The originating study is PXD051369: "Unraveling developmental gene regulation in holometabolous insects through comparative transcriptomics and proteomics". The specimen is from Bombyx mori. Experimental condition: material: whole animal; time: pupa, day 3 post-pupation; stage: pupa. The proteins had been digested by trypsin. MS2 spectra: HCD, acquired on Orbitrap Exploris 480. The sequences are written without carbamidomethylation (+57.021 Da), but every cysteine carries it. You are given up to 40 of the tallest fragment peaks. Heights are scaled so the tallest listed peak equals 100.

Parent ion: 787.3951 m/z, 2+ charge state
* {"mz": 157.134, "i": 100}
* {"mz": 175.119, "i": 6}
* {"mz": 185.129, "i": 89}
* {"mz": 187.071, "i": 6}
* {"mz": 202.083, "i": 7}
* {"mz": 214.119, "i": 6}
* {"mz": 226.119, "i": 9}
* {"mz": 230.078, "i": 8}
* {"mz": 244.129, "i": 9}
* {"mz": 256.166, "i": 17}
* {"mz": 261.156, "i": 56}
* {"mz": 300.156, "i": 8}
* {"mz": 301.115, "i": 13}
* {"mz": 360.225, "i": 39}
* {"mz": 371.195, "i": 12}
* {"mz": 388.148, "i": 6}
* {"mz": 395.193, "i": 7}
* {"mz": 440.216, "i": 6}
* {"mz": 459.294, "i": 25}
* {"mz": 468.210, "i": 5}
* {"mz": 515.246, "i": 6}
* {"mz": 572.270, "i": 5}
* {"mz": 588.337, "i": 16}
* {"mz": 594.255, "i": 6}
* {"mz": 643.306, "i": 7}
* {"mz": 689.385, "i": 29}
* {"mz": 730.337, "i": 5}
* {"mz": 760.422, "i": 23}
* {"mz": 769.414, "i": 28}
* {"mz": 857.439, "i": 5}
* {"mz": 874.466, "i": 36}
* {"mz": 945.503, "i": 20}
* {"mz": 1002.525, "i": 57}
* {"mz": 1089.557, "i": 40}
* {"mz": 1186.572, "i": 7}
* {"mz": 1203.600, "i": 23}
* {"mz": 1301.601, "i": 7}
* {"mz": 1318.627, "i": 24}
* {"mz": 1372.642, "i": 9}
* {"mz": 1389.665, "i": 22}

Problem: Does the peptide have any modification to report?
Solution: No, none to report.

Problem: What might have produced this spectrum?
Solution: ALADNSGANATEVVNK
Confidence: almost certain, 99%

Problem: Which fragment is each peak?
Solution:
157.134,a2
185.129,b2
1002.525,y10
261.156,y2
1089.557,y11
360.225,y3
874.466,y8
689.385,y6
459.294,y4
1318.627,y13
1203.600,y12
760.422,y7
1389.665,y14
945.503,y9
256.166,b3
588.337,y5
301.115,internal-ADN
371.195,b4
244.129,y2-NH3
1372.642,y14-NH3
300.156,internal-LAD
230.078,internal-DN
202.083,internal-NS
1301.601,y13-NH3
1186.572,y12-NH3
187.071,internal-AD
388.148,internal-ADNS
214.119,internal-VN
857.439,y8-NH3
572.270,b6
468.210,b5-NH3

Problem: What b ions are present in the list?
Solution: b2, b3, b4 and b6.